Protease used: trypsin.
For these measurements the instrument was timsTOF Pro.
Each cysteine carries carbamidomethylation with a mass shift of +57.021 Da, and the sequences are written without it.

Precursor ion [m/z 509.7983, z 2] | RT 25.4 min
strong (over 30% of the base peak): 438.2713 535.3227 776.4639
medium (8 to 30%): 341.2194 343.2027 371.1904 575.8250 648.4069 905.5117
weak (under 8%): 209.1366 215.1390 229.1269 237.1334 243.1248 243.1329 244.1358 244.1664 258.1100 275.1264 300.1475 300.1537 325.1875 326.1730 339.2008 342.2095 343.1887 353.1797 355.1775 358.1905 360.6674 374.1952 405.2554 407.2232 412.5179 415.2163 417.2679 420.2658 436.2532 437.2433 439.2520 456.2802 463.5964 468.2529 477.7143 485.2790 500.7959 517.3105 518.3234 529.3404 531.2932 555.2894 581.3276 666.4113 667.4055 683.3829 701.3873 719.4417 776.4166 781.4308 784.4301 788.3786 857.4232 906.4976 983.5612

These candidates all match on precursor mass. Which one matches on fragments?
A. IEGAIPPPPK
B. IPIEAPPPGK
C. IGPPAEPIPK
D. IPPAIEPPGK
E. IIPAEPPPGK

IEGAIPPPPK (A). Matched b and y fragment ions: 12 for A, 1 for B, 3 for C, 1 for D and 1 for E.

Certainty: very strong, 99%
Explained peaks: y2 = 244.1664 | y3 = 341.2194 | y4 = 438.2713 | y5 = 535.3227 | y6 = 648.4069 | y7 = 719.4417 | y8 = 776.4639 | y9 = 905.5117 | b2 = 243.1329 | b3 = 300.1537 | b4 = 371.1904 | b6 = 581.3276 | b4-H2O = 353.1797 | a2 = 215.1390 | p-H2O^2+ = 500.7959 | internal-EGA = 258.1100 | internal-GAIP = 339.2008
Likely also present: HHVPATVDHIIQR [z=3] - b2 = 275.1264 | b3 = 374.1952 | y4 = 529.3404 | y6 = 781.4308 | b8 = 857.4232